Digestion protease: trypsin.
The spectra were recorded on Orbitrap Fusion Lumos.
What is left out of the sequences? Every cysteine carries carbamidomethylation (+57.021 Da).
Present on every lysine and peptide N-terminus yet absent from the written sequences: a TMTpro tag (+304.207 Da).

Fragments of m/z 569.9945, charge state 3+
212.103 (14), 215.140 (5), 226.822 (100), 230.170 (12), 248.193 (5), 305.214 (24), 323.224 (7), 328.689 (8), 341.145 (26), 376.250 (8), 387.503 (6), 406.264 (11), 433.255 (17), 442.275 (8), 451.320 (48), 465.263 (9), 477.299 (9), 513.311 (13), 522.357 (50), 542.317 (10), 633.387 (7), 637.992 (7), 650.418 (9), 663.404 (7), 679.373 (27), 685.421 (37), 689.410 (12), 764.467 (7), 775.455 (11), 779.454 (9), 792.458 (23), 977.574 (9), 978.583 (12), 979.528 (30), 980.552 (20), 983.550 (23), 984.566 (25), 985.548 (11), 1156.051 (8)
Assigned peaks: [(451.32, "y1 +K"), (522.36, "y2 +A"), (650.42, "y3 +Q"), (779.45, "y4 +E"), (406.26, "b1 +T"), (477.30, "b2 +A"), (679.37, "b3 +W[Oxidation]"), (792.46, "b4 +I"), (465.26, "b5++ +H"), (633.39, "y3-NH3"), (764.47, "a4"), (305.21, "whole tag")]
Possible identities:
#1 TAW[Oxidation]IHEQAK (good, 90%)
Modified residues: oxidation on W3
Precursor error: +0.9 ppm
Matched intensity: 34%
Bond coverage: 8 of 8
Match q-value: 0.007
Measured neutral mass: 1706.962 Da